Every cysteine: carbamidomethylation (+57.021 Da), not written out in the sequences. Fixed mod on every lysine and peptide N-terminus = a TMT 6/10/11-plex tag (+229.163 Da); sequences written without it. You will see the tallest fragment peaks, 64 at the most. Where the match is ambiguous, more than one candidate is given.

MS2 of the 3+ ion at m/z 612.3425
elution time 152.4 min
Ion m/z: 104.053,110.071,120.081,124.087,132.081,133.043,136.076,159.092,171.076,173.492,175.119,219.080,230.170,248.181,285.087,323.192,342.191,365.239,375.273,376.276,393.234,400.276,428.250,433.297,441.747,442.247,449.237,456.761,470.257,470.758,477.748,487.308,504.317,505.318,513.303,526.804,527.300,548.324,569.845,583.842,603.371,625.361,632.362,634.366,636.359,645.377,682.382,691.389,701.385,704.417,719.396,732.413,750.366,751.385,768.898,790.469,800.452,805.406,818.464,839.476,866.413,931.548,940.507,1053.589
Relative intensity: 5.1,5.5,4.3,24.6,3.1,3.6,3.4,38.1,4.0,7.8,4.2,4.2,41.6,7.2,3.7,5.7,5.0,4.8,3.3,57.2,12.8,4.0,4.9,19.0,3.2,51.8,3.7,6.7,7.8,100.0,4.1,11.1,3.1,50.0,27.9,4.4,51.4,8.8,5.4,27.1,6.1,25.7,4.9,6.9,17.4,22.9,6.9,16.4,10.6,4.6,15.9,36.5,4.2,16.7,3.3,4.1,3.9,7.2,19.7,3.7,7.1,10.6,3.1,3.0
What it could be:
* GLMTSVLVCPDGK 99%
Mods: only the fixed ones
Chemical formula: C74[13C]8H141N17[15N]2O23S2
Cleavages seen: 10 of 12
Measured neutral mass: 1834.006 Da
Specificity: one end was not made by the enzyme
Residues the ladder does not order: G1-L2, M3-T4
Fragment assignments: 376.276: y1, 433.297: y2, 548.324: y3, 645.377: y4, 323.192: y4^2, 805.406: y5, 400.276: b2, 632.362: b4, 719.396: b5, 818.464: b6, 931.548: b7, 513.303: b3-18, 701.385: b5-18, 800.452: b6-18, 790.469: a6, 104.053: immonium M, 133.043: immonium C(cam), 230.170: cleaved tag

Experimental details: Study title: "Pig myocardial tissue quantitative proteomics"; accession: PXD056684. organism=Sus scrofa domesticus. Proteins were digested with trypsin. Spectra from Orbitrap Fusion, fragmentation method HCD.